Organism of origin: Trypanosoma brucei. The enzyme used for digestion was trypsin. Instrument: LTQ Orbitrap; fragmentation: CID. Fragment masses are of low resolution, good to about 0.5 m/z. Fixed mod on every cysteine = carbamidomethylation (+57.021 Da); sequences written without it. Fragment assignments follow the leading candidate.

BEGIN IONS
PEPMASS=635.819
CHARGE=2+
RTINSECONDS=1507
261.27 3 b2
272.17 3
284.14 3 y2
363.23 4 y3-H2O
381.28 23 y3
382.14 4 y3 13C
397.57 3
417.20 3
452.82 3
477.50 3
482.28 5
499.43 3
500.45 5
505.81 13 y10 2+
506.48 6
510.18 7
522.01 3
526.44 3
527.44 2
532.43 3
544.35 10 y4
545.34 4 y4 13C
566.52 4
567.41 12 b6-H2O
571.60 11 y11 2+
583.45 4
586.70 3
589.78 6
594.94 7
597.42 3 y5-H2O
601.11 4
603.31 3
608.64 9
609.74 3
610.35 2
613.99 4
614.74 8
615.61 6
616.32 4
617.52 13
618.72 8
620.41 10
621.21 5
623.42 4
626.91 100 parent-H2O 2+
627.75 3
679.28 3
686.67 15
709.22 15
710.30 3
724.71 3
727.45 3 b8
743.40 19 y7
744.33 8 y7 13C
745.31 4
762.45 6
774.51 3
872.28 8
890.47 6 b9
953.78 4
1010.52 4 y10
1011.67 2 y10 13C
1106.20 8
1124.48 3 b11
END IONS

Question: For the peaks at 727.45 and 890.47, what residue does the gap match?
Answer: A gap of 163.02 fits tyrosine (Y), residue mass 163.06.

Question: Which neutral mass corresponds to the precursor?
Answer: 1269.623 Da, which is the difference m/z − 1.00728 multiplied by 2.

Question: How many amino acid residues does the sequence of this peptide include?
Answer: It has 12 residues.

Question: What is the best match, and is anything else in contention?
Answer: {"EMGPLGAAYPHK": "very high"}